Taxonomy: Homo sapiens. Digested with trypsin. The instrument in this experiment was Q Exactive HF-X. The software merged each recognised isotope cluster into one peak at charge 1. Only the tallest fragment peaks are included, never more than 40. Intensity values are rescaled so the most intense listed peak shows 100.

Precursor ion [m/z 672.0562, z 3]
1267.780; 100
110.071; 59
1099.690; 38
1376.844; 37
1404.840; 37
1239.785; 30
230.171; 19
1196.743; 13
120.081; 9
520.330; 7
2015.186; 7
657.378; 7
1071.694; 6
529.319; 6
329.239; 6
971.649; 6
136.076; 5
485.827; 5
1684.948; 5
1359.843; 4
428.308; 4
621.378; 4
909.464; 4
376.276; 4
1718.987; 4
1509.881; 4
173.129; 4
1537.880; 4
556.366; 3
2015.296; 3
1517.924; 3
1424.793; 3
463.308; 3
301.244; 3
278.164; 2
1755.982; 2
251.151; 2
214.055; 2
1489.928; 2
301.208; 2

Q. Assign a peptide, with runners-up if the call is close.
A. [TMT6plex]-VVQGK[TMT6plex]EPAHLMSLF - 0.99

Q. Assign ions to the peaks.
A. 329.239 b1, 428.308 b2, 556.366 b3, 485.827 b5(2+), 1099.690 b6, 1196.743 b7, 1267.780 b8, 1404.840 b9, 1517.924 b10, 301.244 a1, 1071.694 a6, 1239.785 a8, 1376.844 a9, 1489.928 a10, 251.151 int. HL, 110.071 imm. H, 120.081 imm. F, 230.171 whole tag